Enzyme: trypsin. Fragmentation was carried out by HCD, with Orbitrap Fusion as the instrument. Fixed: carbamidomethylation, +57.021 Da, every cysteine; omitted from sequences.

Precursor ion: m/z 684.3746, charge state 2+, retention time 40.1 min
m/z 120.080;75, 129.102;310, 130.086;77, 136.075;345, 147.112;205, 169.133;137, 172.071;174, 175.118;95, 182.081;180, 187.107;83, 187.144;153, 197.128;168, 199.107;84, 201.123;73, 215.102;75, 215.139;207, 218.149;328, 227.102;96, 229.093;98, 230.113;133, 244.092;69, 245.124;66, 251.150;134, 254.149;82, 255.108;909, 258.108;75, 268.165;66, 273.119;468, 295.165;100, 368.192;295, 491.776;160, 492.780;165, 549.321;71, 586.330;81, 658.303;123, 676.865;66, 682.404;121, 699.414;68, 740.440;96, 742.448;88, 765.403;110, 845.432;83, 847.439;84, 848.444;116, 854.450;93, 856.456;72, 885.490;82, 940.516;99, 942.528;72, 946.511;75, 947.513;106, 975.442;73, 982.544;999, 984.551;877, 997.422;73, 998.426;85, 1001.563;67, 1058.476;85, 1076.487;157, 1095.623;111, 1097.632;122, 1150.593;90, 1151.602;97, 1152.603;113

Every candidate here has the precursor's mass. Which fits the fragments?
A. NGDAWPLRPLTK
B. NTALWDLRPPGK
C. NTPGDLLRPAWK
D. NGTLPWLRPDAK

The answer is NGTLPWLRPDAK, option D.

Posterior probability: 99%
Matched peaks: 982.54 is y8; 255.11 is b3-H2O; 273.12 is b3; 218.15 is y2; 129.10 is y1-H2O; 368.19 is b4-H2O; 215.14 is int TL; 147.11 is y1; 172.07 is b2; 197.13 is int TL-H2O; 491.78 is y8++; 187.14 is int TL-CO; 1152.60 is b10 M+2; 1095.62 is y9; 765.40 is int PWLRPD; 1151.60 is b10 M+1; 1150.59 is b10; 885.49 is y7; 586.33 is y5; 130.09 is y1-NH3; 201.12 is y2-NH3; 699.41 is y6; 245.12 is a3